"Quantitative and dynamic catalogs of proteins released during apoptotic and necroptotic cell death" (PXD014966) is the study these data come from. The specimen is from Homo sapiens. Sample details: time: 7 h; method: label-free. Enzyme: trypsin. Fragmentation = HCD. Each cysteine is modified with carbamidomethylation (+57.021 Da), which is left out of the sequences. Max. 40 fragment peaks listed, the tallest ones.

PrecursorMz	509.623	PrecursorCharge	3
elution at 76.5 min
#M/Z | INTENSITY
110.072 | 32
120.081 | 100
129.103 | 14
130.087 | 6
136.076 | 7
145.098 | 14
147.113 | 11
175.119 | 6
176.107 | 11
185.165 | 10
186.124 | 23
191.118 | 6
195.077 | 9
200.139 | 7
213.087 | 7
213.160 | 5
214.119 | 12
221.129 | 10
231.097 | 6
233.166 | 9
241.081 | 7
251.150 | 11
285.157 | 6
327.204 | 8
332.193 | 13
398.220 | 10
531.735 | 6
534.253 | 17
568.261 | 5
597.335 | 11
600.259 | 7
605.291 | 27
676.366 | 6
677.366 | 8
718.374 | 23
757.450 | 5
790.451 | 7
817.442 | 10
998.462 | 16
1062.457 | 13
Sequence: NVIVNGLVLASDGQK 0.99
PTMs: none; Chemical formula: C66H115N19O22; Calculated mass: 1525.8464 Da; Cleavages seen: 9 of 14; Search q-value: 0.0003; Protein match: Isoleucine--tRNA ligase, cytoplasmic (IARS1, P41252); Species: Homo sapiens; Observed mass: 1525.847 Da; Residues the ladder does not order: N1-V2, V4-G6, S11-D12, G13-Q14
Assigned peaks:
ion	m/z
y1	147.113
y3	332.193
y5	534.253
y6	605.291
y7	718.374
y8	817.442
b2	214.119
b3	327.204
b6	597.335
y1-H2O	129.103
y1-NH3	130.087
a2	186.124
NGL internal	285.157